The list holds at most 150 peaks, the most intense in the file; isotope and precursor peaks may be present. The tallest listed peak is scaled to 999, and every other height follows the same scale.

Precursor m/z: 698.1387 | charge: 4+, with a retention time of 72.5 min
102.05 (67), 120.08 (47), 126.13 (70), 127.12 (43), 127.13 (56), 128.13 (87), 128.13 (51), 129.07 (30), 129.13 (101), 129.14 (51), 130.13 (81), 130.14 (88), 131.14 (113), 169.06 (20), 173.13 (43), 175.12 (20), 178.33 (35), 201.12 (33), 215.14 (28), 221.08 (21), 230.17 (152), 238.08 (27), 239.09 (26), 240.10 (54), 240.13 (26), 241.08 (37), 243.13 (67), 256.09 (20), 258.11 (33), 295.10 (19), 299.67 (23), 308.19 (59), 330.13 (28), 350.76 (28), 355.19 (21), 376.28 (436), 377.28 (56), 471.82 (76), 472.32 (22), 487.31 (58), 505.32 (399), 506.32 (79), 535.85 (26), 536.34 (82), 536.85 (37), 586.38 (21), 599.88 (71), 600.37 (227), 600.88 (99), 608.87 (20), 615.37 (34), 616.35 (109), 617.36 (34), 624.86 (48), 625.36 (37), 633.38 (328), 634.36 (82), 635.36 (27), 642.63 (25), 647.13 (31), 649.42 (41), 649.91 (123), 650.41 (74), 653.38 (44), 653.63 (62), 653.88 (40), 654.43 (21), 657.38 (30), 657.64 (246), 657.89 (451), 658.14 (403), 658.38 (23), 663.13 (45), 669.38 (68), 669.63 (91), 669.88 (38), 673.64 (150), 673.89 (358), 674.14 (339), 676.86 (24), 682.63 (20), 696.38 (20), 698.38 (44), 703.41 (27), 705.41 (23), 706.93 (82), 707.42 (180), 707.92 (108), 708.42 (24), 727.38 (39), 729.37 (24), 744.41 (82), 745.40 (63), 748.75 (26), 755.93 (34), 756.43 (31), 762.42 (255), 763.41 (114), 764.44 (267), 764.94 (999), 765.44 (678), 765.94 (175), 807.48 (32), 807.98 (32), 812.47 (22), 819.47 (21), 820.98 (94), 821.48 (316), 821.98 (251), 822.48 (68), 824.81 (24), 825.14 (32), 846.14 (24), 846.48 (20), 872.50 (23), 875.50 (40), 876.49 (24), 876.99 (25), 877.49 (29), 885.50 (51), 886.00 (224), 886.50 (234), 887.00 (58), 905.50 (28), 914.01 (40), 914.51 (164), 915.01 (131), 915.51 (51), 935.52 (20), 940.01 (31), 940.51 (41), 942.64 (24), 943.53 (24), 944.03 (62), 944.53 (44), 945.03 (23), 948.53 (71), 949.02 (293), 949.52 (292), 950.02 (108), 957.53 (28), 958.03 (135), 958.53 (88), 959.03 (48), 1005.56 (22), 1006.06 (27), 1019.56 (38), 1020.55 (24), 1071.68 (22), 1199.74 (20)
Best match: [TMT6plex]-IK[TMT6plex]LEQ[Deamidated]QVDDLEGSLEQEK[TMT6plex] (highly likely, 90%); [TMT6plex]-IK[TMT6plex]LEQQ[Deamidated]VDDLEGSLEQEK[TMT6plex] (less likely, 5%)
Too few site-determining ions to place the modification firmly.
Mods: a TMT 6/10/11-plex tag on the N-terminus, a TMT 6/10/11-plex tag on K2, deamidation on Q5 and a TMT 6/10/11-plex tag on K18
Molecular formula: C113[13C]12H208N25[15N]3O42
Monoisotopic mass: 2788.5315 Da
Explained intensity: 65%
Backbone bonds with an ion: 15 of 17
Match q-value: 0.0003
Measured neutral mass: 2788.526 Da
Stretches of unproven order: I1-K2, L3-E4
Assigned peaks (top candidate): immonium E = 102.05; reporter ion = 126.13; reporter ion = 127.12; reporter ion = 127.13; reporter ion = 128.13; reporter ion = 128.13; reporter ion = 129.13; reporter ion = 129.14; reporter ion = 130.13; reporter ion = 130.14; reporter ion = 131.14; internal-SL-CO = 173.13; internal-SL = 201.12; internal-LE-CO = 215.14; cleaved tag = 230.17; internal-LE = 243.13; internal-Q[Deamidated]Q = 258.11; y3-H2O 2+ = 308.19; internal-VDD = 330.13; b2 2+ = 350.76; y1 = 376.28; y1 13C = 377.28; b4 2+ = 471.82; b4 2+ 13C = 472.32; y2-H2O = 487.31; y2 = 505.32; y2 13C = 506.32; b5 2+ = 536.34; b5 2+ 13C = 536.85; b6 2+ = 600.37; b6 2+ 13C = 600.88; y3-H2O = 615.37; y3-NH3 = 616.35; y3-NH3 13C = 617.36; y3 = 633.38; b7 2+ = 649.91; b7 2+ 13C = 650.41; b8 2+ = 707.42; b8 2+ 13C = 707.92; b8 2+ 13C2 = 708.42; y4-H2O = 744.41; y4-NH3 = 745.40; b9-H2O 2+ = 755.93; b9-H2O 2+ 13C = 756.43; y4 = 762.42; b9 2+ = 764.94; b9 2+ 13C = 765.44; b9 2+ 13C2 = 765.94; b10-H2O 2+ = 812.47; b10 2+ = 821.48; b10 2+ 13C = 821.98; b10 2+ 13C2 = 822.48; y5 = 875.50; b11 2+ = 886.00; b11 2+ 13C = 886.50; b11 2+ 13C2 = 887.00; b12-H2O 2+ = 905.50; b12 2+ = 914.51; b12 2+ 13C = 915.01; b12 2+ 13C2 = 915.51; b4 = 942.64; b13-H2O 2+ = 949.02; b13-H2O 2+ 13C = 949.52; b13-H2O 2+ 13C2 = 950.02; b13 2+ = 958.03; b13 2+ 13C = 958.53; b13 2+ 13C2 = 959.03; b14-H2O 2+ = 1005.56; b14-H2O 2+ 13C = 1006.06; y7 = 1019.56; y7 13C = 1020.55; b5 = 1071.68; b6 = 1199.74

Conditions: The sample comes from Mus musculus. Sample conditions: strain: C57BL/6J; material: quadriceps muscle; extract: TiO2 phosphopeptide enrichment (acetyl-lysine flow-through); sex: male; mixed groups: young, aged, aged + Corylin, pooled reference. enzyme=trypsin. Acquired on Orbitrap Fusion Lumos.